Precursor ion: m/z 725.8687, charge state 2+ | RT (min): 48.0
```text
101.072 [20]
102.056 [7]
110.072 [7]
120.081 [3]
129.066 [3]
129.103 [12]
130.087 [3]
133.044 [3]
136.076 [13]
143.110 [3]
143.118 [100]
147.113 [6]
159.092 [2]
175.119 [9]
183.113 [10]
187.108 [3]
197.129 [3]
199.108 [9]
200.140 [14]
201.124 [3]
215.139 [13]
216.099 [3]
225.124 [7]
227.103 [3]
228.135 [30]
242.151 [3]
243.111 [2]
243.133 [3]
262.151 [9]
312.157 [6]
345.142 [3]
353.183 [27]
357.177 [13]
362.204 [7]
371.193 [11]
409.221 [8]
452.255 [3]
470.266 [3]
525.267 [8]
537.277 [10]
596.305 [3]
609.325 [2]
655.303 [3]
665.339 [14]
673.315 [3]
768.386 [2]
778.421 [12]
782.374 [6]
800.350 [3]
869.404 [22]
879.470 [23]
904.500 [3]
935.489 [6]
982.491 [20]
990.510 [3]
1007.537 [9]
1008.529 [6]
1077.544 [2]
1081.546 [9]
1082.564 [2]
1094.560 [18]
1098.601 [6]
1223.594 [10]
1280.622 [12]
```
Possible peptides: {"(cam)-LGESQTLQQFSR": "highly likely, 85%"}
Calculated monoisotopic mass: 1449.7212 Da
Explained intensity: 59%
From protein: Spectrin alpha chain, non-erythrocytic 1 (SPTAN1, Q13813)
Residues: 1547-1558
Species: Homo sapiens
Observed mass: 1449.723 Da
Ion assignments:
ion	m/z
Imm-Q	101.07
Imm-E	102.06
Imm-F	120.08
a1+	143.12
y1+	175.12
internal TL-H2O	197.13
a2+	200.14
internal TL	215.14
internal SQ	216.10
b2+	228.14
internal LQ	242.15
y2+	262.15
internal ESQ	345.14
b3+	357.18
y3+	409.22
y4+	537.28
b6-H2O+	655.30
y5+	665.34
b6+	673.32
b7-H2O+	768.39
y6+	778.42
y7+	879.47
y8-NH3+	990.51
y8+	1007.54
y9+	1094.56
y10+	1223.59
y11+	1280.62

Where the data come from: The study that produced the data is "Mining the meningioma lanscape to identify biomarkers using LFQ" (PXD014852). Species of origin: Homo sapiens. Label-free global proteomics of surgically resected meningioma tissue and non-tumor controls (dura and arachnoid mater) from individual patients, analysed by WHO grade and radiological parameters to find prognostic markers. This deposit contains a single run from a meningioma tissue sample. Conditions of this sample: material: brain tumor tissue; clinical group: meningioma. Digestion: trypsin. Acquisition details: instrument Q Exactive, fragmentation HCD.